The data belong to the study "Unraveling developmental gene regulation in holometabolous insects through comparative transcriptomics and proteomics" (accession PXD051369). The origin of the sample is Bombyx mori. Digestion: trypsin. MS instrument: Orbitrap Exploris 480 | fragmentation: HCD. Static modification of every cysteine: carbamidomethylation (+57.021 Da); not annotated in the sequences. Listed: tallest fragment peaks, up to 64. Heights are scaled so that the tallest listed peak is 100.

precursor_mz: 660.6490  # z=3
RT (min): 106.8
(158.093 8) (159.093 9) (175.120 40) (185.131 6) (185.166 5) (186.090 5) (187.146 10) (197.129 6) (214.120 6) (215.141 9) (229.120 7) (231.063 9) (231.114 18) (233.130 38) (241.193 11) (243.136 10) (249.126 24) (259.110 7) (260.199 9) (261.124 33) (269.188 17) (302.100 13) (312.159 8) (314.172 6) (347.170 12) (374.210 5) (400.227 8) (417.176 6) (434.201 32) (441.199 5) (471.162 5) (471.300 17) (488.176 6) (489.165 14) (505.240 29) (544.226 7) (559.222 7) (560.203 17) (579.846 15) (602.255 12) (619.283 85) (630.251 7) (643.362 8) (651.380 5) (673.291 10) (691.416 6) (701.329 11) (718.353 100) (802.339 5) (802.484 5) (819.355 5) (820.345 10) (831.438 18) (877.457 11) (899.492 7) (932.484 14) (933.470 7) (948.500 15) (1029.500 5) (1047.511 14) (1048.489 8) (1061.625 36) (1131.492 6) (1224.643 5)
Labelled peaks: 175.120 is y1 | 347.170 is y3 | 434.201 is y4 | 505.240 is y5 | 619.283 is y6 | 718.353 is y7 | 831.438 is y8 | 932.484 is y9 | 1047.511 is y10 | 820.345 is b7 | 158.093 is y1-NH3 | 417.176 is y4-NH3 | 602.255 is y6-NH3 | 701.329 is y7-NH3 | 1029.500 is y10-H2O | 259.110 is b2-H2O | 489.165 is b4-H2O | 560.203 is b5-H2O | 673.291 is b6-H2O | 1131.492 is b10-H2O | 249.126 is a2 | 185.131 is internal AL | 186.090 is internal NA | 187.146 is internal TI-CO | 197.129 is internal TI-H2O | 214.120 is internal VN | 215.141 is internal TI | 229.120 is internal LD | 231.063 is internal N(deam)D | 243.136 is internal LE | 302.100 is internal N(deam)DA | 314.172 is internal ALE
Ranked matches:
#1 EFN(deam)DALELDTIVNASGDR (90%)
Precursor error: +6.7 ppm
Backbone bonds with an ion: 10 of 17
Protein: 30K protein 7 (693043, H9B440)
Position in protein: 224-241
Organism: Bombyx mori
Measured neutral mass: 1978.925 Da
Residues whose order the peaks leave open: E1-E7, G16-D17